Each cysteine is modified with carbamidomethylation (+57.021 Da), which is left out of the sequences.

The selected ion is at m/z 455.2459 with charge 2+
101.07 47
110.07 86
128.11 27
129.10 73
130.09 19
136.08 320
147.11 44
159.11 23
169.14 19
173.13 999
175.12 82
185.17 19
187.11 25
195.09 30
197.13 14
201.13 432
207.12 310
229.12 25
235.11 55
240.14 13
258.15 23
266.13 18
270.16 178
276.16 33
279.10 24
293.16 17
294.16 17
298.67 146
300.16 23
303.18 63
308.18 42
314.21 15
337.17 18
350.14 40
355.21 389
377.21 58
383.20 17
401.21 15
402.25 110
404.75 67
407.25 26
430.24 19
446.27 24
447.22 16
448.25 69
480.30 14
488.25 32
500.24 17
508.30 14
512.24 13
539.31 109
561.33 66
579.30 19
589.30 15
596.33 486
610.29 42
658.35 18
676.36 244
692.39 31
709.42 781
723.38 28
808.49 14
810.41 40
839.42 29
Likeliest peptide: VSIYNEGK (85%)
Modified residues: none
Chemical formula: C40H64N10O14
Calculated monoisotopic mass: 908.4603 Da
Mass error: +18.6 ppm
Intensity explained: 10%
Protein: FAD:protein FMN transferase (RAK27_12655, A0AAW9K188)
Location: 60-67
Taxon: Carnobacterium maltaromaticum
Precursor neutral mass: 908.477 Da
Assignments: y1 at 147.11 | y4 at 447.22 | y5 at 610.29 | y6 at 723.38 | y7 at 810.41 | b2 at 187.11 | y1-H2O at 129.10 | y1-NH3 at 130.09 | a2 at 159.11 | immonium Y at 136.08
Probably co-isolated: AYDIATEK (2+), giving b2 at 235.11 | y2 at 276.16 | b3 at 350.14 | y3 at 377.21 | y4 at 448.25 | y5 at 561.33 | y6 at 676.36 | y7 at 839.42

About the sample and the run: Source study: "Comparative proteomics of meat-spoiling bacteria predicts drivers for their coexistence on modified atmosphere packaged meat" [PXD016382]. The sample: material: bacterial cells; medium: meat simulation medium; time: exponential growth phase. Proteolysis: trypsin. Data were collected with HCD fragmentation on Q Exactive HF-X.